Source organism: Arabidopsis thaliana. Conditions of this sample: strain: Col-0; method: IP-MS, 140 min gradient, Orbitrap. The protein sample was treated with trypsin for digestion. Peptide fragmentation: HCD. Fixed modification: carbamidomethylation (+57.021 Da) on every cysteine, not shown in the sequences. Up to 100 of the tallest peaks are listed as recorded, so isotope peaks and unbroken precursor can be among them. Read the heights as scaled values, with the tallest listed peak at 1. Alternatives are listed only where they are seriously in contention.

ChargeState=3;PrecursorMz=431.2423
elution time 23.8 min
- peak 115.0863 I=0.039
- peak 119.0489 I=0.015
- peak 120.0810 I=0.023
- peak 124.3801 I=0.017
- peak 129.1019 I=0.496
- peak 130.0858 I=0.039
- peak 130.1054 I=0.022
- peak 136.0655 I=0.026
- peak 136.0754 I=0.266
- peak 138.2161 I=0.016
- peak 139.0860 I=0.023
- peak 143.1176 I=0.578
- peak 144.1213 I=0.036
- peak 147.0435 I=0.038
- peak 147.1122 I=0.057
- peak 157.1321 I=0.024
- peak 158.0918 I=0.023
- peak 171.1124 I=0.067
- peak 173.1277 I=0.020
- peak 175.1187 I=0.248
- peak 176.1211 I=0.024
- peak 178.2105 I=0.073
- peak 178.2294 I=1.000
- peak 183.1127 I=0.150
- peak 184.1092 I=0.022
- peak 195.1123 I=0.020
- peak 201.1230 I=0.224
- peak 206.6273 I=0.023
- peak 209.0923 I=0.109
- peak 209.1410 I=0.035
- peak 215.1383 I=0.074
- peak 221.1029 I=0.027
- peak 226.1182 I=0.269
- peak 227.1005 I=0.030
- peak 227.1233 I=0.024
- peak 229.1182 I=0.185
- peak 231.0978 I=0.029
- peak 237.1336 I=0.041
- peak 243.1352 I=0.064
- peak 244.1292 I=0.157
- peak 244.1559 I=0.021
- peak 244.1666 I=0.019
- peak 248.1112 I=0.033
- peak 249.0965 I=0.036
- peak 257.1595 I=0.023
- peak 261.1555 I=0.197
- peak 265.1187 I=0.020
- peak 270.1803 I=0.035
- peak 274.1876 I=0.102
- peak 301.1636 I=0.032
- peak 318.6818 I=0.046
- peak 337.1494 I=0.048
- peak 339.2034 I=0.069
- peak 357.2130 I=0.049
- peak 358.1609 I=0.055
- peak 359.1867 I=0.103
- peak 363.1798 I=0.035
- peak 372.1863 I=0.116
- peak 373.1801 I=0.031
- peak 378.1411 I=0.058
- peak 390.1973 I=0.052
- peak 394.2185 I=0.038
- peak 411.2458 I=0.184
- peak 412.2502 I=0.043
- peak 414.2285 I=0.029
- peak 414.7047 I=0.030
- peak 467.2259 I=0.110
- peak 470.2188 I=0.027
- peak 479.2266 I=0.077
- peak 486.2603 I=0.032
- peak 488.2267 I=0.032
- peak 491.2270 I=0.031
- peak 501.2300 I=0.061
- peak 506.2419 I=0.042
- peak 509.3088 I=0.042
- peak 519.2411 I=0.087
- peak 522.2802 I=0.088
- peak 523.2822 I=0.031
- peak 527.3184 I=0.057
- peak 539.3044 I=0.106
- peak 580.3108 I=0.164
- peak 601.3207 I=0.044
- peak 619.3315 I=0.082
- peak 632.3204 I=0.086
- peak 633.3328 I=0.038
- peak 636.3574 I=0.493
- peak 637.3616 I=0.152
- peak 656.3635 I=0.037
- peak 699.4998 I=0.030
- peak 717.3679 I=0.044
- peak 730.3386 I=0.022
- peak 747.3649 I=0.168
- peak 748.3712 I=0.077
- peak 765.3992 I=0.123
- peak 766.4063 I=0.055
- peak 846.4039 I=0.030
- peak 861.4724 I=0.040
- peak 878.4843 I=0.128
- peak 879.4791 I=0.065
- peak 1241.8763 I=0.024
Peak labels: 143.1176 = a2 | 144.1213 = a2 iso1 | 158.0918 = y1-NH3 | 171.1124 = b2 | 175.1187 = y1 | 176.1211 = y1 iso1 | 257.1595 = y2-NH3 | 274.1876 = y2 | 318.6818 = y5^2 | 357.2130 = internal IDK | 363.1798 = internal PQH | 394.2185 = y3-NH3 | 411.2458 = y3 | 412.2502 = y3 iso1 | 509.3088 = b5-H2O | 522.2802 = y4-NH3 | 523.2822 = y4-NH3 iso1 | 527.3184 = b5 | 539.3044 = y4 | 619.3315 = y5-NH3 | 636.3574 = y5 | 637.3616 = y5 iso1 | 656.3635 = b6 | 765.3992 = y6 | 766.4063 = y6 iso1 | 878.4843 = y7
Hits:
- GIDKLEPQHVR [confident, 99%]
Modified residues: none; Calculated mass: 1290.7044 Da; Intensity explained: 33%; Bond coverage: 8 of 10; Order not fixed by the main ion series: G1-I2, D3-K4